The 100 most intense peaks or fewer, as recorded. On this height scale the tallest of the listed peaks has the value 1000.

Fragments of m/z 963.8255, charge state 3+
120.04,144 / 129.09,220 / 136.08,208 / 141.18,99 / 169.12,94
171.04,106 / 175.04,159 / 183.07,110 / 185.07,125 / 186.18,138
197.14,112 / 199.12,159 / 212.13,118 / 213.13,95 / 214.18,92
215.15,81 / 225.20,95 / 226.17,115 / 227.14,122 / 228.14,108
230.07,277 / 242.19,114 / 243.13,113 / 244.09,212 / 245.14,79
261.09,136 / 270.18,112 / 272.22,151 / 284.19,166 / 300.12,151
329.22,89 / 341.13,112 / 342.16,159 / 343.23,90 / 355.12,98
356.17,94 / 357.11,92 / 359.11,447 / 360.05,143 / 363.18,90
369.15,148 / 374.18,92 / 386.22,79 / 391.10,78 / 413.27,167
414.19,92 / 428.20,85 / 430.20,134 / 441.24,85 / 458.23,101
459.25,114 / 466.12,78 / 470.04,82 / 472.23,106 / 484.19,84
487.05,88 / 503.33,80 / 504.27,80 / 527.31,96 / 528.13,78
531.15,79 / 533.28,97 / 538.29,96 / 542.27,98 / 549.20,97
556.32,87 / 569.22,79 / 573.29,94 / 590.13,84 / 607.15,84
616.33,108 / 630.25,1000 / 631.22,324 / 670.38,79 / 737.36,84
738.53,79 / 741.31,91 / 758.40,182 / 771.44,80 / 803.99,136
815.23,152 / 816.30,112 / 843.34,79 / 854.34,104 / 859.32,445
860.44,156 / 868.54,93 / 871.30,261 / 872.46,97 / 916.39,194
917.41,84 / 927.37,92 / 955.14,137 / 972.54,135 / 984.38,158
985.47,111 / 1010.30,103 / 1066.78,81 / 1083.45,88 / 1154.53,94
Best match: DNEVDK[Carbamidomethyl]ILGLEIGADDYITKPFNPR (medium, 75%)
Measured neutral mass: 2888.455 Da
Peak annotations: 120.04 Imm-F, 136.08 Imm-Y, 175.04 y1, 230.07 b2, 272.22 y2, 359.11 b3, 360.05 b3 13C, 386.22 y3, 458.23 b4, 533.28 y4, 573.29 b5, 630.25 y5, 631.22 y5 13C, 741.31 y6-NH3 or b6-NH3, 758.40 y6 or b6, 803.99 y14^2+, 843.34 a7, 854.34 b7-NH3, 859.32 y7, 860.44 y7 13C, 868.54 y15^2+, 871.30 b7, 872.46 b7 13C, 972.54 y8, 984.38 b8, 985.47 b8 13C, 1010.30 y18^2+, 1066.78 y19^2+ or b19^2+, 1154.53 b10

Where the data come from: The digest was prepared with trypsin. Data were collected on Orbitrap Fusion Lumos. Low-resolution MS/MS; allow 0.5 m/z on fragment masses.